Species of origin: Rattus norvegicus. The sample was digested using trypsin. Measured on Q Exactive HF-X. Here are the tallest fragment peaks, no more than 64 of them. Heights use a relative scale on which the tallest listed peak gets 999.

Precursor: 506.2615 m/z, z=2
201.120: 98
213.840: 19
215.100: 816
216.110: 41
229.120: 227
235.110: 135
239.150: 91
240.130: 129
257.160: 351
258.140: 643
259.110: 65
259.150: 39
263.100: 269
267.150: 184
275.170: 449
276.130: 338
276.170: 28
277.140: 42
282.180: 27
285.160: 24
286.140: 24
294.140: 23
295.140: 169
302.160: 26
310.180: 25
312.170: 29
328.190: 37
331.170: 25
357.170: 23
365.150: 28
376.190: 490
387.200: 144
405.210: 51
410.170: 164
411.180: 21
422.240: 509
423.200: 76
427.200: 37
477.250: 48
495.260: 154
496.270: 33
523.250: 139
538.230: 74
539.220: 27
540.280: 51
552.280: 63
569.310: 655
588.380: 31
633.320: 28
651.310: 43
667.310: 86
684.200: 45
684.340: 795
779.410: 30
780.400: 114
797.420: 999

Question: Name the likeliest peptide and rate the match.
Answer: DVLDFFQK
Chance of being right: 99%

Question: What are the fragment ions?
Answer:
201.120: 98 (?)
213.840: 19 (?)
215.100: 816 (b2)
216.110: 41 (?)
229.120: 227 (LD internal)
235.110: 135 (?)
239.150: 91 (?)
240.130: 129 (?)
257.160: 351 (y2-H2O)
258.140: 643 (y2-NH3)
259.110: 65 (?)
259.150: 39 (?)
263.100: 269 (?)
267.150: 184 (?)
275.170: 449 (y2)
276.130: 338 (?)
276.170: 28 (?)
277.140: 42 (?)
282.180: 27 (?)
285.160: 24 (y4++)
286.140: 24 (?)
294.140: 23 (?)
295.140: 169 (?)
302.160: 26 (?)
310.180: 25 (b3-H2O)
312.170: 29 (?)
328.190: 37 (b3)
331.170: 25 (?)
357.170: 23 (?)
365.150: 28 (?)
376.190: 490 (LDF internal)
387.200: 144 (?)
405.210: 51 (y3-NH3)
410.170: 164 (DFF internal)
411.180: 21 (?)
422.240: 509 (y3)
423.200: 76 (FFQ internal)
427.200: 37 (?)
477.250: 48 (?)
495.260: 154 (?)
496.270: 33 (?)
523.250: 139 (?)
538.230: 74 (DFFQ internal)
539.220: 27 (?)
540.280: 51 (?)
552.280: 63 (y4-NH3)
569.310: 655 (y4)
588.380: 31 (?)
633.320: 28 (?)
651.310: 43 (?)
667.310: 86 (y5-NH3)
684.200: 45 (?)
684.340: 795 (y5)
779.410: 30 (y6-H2O)
780.400: 114 (y6-NH3)
797.420: 999 (y6)

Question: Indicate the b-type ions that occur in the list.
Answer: b2 and b3.

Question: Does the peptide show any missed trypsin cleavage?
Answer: There are none.